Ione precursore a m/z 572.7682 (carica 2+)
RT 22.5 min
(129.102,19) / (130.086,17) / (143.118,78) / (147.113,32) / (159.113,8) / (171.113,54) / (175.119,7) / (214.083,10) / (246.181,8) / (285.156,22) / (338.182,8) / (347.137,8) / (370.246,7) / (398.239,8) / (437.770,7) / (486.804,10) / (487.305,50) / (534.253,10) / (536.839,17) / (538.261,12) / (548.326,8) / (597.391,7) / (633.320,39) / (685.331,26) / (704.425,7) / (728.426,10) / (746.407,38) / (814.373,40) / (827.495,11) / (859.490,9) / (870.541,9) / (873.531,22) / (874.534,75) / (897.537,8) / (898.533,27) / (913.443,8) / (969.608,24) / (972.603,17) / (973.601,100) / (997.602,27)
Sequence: GSSVEFAEYR
ID confidence: 90%
Competing matches: none in contention
Modifications: none; Formula: C50H73N13O18; Calculated mass: 1143.5197 Da; Bonds covered: 6 of 9; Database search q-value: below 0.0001; Protein's organism: Akkermansia muciniphila
Interpreted peaks: 175.12 is y1 | 338.18 is y2 | 538.26 is y4 | 685.33 is y5 | 814.37 is y6 | 913.44 is y7 | 214.08 is b3-H2O

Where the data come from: The sample is from Akkermansia muciniphila ATCC BAA-835. Sample conditions: strain: MucT (ATCC BAA-835); material: cells; medium: basal medium; treatment: vehicle control; time: 12 h. The peptides come from proteins digested with trypsin. Spectra were recorded on Orbitrap Exploris 480 using HCD fragmentation.